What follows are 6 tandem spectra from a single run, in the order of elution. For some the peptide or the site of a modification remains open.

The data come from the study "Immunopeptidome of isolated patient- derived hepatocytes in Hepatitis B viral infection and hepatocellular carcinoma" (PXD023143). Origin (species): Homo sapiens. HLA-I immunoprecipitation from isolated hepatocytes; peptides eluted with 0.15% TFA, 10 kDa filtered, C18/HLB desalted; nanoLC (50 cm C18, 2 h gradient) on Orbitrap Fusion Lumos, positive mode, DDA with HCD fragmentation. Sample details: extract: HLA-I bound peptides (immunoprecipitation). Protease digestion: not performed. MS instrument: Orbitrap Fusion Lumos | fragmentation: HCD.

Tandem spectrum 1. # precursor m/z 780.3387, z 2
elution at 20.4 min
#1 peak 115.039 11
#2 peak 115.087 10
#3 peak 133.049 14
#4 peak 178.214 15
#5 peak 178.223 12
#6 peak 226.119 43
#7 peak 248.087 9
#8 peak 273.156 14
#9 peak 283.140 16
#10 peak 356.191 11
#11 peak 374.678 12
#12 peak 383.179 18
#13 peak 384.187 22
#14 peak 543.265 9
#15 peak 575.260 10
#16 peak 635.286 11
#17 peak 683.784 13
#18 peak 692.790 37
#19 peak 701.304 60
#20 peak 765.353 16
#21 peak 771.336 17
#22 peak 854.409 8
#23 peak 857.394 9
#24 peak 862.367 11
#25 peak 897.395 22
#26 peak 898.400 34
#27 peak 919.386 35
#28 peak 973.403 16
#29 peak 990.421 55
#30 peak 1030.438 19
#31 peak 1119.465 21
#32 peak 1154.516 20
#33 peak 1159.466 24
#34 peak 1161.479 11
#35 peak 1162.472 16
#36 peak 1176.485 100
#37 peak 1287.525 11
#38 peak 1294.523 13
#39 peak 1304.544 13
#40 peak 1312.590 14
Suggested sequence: no peptide assigned
Neutral mass: 1558.663 Da

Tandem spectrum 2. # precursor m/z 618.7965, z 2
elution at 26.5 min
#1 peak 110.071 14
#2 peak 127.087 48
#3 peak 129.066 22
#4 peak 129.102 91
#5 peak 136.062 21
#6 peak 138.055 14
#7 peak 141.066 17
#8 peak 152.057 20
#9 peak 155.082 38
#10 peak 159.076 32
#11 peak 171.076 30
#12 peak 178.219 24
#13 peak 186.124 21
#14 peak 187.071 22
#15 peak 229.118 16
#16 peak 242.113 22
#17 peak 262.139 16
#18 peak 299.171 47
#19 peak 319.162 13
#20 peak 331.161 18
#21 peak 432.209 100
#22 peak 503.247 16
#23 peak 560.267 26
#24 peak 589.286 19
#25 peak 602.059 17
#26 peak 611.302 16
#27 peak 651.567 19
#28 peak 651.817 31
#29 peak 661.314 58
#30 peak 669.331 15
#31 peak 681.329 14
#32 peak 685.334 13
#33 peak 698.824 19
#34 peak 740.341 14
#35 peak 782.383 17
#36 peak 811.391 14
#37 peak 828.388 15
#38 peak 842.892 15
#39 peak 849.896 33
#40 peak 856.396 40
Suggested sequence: unassigned
Neutral mass: 1235.578 Da

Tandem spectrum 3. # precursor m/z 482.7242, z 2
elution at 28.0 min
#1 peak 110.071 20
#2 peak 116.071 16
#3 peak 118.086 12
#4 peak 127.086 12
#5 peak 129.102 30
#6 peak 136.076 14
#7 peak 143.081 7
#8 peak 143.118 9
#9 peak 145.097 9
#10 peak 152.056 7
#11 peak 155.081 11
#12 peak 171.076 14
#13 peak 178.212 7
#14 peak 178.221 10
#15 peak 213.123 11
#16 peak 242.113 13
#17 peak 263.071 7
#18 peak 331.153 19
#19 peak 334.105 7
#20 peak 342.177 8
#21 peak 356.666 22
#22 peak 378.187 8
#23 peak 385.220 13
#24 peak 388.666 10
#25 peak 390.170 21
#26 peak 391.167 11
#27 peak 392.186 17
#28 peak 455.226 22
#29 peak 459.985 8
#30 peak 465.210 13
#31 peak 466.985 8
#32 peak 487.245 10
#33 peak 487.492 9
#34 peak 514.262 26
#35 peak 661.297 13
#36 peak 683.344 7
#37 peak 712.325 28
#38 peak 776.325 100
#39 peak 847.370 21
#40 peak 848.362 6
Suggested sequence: REVEM(ox)DAV (85%)
PTMs: oxidation on M5; Organism: Homo sapiens; Neutral mass: 963.434 Da
Peak labels:
776.325 b6
712.325 b6-CH4SO
514.262 b4
847.370 b7
331.153 b5++
661.297 b5
385.220 b3
118.086 y1
388.666 b6++
334.105 internal-M(ox)DA

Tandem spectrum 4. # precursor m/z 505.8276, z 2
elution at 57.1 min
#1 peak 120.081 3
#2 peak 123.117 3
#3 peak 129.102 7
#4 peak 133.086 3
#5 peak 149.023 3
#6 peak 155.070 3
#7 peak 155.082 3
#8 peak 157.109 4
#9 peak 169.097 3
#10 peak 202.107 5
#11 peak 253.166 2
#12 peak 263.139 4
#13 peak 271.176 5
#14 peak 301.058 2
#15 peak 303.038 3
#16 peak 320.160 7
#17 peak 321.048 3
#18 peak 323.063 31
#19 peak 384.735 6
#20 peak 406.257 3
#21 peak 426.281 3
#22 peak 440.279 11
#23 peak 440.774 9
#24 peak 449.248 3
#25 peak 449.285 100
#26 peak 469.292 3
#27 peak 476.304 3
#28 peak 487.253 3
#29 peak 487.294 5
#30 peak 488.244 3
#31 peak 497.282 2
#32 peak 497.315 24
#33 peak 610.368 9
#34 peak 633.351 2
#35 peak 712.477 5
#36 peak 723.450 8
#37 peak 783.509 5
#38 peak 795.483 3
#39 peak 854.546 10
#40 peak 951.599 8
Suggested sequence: RAAPTLLRL (99%)
PTMs: none; Organism: Homo sapiens; Neutral mass: 1009.641 Da
Peak labels:
497.315 precursor-NH3++
440.279 b8++
854.546 y8
610.368 b6
723.450 b7
783.509 y7
712.477 y6
271.176 y2-NH3
469.292 a5
497.282 b5

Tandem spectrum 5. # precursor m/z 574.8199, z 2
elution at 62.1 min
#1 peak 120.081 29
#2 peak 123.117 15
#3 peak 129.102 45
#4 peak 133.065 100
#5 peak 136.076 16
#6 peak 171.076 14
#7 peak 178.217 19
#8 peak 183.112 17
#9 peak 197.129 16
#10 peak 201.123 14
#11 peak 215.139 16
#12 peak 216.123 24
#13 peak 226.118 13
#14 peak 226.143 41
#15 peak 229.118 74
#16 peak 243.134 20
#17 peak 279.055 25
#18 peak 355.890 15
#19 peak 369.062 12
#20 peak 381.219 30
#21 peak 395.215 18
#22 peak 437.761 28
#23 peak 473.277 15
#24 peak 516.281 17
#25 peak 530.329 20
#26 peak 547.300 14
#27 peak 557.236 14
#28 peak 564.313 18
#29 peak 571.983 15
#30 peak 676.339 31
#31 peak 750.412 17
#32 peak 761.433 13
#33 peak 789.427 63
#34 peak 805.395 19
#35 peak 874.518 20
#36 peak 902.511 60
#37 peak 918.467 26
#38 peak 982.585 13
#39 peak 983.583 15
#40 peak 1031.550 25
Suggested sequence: KRFDEILEV (85%)
PTMs: none; Organism: Homo sapiens; Neutral mass: 1147.625 Da
Peak labels:
229.118 y2-H2O
789.427 b6
902.511 b7
676.339 b5
120.081 Imm-F
1031.550 b8
874.518 a7
395.215 b6++
516.281 b8++
547.300 b4
761.433 a6

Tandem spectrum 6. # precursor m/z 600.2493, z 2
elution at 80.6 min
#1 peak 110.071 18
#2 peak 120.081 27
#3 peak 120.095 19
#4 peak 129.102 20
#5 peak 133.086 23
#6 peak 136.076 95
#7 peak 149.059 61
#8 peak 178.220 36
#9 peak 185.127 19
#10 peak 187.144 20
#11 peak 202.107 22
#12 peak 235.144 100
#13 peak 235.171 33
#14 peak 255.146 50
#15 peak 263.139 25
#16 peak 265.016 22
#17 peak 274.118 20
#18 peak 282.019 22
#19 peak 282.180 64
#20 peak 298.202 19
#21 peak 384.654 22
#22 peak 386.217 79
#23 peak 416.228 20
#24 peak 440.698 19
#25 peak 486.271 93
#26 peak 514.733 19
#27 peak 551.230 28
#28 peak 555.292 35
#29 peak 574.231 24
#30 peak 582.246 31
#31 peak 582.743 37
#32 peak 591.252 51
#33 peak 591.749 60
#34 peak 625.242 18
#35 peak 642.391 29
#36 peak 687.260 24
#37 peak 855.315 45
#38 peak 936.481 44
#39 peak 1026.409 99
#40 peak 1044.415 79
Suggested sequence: no reliable match
Neutral mass: 1198.484 Da